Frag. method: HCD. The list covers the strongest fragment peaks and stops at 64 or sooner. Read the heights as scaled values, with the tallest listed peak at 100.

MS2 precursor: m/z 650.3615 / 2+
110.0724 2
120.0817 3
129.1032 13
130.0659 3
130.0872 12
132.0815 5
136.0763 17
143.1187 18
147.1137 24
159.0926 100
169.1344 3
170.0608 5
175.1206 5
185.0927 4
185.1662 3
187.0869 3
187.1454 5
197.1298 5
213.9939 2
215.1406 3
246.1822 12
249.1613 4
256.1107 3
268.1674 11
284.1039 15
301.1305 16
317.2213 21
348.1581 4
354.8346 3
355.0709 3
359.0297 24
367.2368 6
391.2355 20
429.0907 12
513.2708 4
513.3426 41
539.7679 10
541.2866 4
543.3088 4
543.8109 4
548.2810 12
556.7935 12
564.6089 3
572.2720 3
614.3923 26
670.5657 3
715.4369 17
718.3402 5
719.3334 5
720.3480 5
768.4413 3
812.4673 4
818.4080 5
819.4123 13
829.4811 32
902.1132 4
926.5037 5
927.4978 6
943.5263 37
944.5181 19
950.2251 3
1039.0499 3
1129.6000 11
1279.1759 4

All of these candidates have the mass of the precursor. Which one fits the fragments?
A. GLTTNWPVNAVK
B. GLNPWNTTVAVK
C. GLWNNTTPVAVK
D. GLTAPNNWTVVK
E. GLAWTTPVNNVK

Answer: C (GLWNNTTPVAVK).

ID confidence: 99%
Annotation: [(129.1032, "y1-H2O"), (130.0872, "y1-NH3"), (143.1187, "a2"), (147.1137, "y1"), (159.0926, "immonium W"), (169.1344, "PV-CO internal"), (197.1298, "PV internal"), (246.1822, "y2"), (268.1674, "PVA internal"), (301.1305, "WN internal"), (317.2213, "y3"), (367.2368, "PVAV internal"), (513.3426, "y5"), (556.7935, "y10-NH3 2+"), (614.3923, "y6"), (715.4369, "y7"), (829.4811, "y8"), (926.5037, "y9-NH3"), (943.5263, "y9"), (1129.6000, "y10")]